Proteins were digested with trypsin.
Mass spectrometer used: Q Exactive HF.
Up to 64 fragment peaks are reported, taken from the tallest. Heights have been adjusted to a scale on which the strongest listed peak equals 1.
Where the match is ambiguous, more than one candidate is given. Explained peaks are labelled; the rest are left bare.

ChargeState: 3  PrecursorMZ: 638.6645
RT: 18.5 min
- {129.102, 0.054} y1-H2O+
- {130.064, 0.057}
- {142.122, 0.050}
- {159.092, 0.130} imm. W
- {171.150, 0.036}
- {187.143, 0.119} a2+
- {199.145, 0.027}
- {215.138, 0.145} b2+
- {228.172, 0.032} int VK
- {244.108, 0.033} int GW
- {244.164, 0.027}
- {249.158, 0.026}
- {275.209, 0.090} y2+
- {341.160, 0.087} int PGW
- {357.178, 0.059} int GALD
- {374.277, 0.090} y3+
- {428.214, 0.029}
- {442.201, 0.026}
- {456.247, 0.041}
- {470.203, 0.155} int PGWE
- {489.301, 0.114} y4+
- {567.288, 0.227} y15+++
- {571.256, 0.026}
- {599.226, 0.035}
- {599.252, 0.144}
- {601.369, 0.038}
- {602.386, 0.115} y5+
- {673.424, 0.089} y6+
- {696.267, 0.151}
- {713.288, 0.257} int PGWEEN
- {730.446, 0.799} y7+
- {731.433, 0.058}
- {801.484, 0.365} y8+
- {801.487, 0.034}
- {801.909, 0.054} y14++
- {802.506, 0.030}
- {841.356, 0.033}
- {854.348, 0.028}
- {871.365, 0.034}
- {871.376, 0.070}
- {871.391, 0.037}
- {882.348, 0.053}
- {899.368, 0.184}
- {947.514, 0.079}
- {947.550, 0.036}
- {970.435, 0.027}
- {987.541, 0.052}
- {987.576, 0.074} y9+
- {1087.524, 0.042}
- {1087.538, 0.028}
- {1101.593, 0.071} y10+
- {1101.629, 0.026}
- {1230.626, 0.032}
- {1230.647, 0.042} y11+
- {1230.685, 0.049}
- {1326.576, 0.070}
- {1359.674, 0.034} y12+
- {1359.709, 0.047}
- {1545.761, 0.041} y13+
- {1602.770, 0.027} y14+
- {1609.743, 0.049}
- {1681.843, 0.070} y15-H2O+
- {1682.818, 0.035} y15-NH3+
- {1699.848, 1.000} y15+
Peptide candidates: {"ITPGWEENWAGALDVKK": "99%"}
Theoretical neutral mass: 1912.9683 Da
Share of listed intensity explained: 71%